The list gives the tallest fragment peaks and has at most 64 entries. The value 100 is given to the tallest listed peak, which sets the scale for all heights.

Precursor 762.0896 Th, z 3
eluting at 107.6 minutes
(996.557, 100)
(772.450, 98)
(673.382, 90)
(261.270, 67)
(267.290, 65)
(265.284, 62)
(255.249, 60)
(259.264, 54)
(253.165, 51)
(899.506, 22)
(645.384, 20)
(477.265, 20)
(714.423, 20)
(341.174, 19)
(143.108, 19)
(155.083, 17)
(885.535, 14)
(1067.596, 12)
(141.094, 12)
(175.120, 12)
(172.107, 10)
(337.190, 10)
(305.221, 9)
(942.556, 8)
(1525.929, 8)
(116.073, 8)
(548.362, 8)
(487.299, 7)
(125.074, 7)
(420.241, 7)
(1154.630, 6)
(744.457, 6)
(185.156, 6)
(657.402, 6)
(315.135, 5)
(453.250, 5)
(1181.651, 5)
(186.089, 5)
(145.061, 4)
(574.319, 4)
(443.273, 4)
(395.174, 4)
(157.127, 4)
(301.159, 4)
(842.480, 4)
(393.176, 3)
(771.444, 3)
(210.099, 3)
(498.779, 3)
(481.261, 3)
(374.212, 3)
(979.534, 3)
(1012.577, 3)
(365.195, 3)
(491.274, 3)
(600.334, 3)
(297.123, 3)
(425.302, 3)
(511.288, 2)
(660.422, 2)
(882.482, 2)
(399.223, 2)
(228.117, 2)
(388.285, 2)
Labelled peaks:
145.061	int GS
155.083	int GP
175.120	y1
186.089	int GQ
374.212	y3
420.241	b1
477.265	b2
487.299	y4
498.779	y10^2
574.319	b3
645.384	a4
657.402	y6
673.382	b4
714.423	y7
744.457	a5
772.450	b5
842.480	y8
882.482	y9-NH3
885.535	b6
899.506	y9
942.556	b7
979.534	y10-NH3
996.557	y10
1067.596	y11
1154.630	y12
Sequence: [TMTpro]-DGPVVIGSTSAPGQGGILAQR [confident, 99%]
Modified residues: a TMTpro tag on the N-terminus
Formula: C92[13C]7H167N27[15N]2O32
Precursor error: -1.7 ppm
Explained intensity: 47%
Backbone bonds with an ion: 17 of 20
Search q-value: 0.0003
Source protein: Translocon-associated protein subunit beta (Ssr2, G3HGA2)
Residues: 117-137
Organism: Cricetulus griseus

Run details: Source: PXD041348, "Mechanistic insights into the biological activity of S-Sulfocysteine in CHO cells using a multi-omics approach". Sample organism: Cricetulus griseus. Recorded for this sample: run type: fraction series; strain: CHO-K1 GS; material: cells; extract: tryptic peptides, high pH reversed-phase fraction; fraction: fraction 3. Digestion of the proteins employed trypsin. Instrument | timsTOF Pro.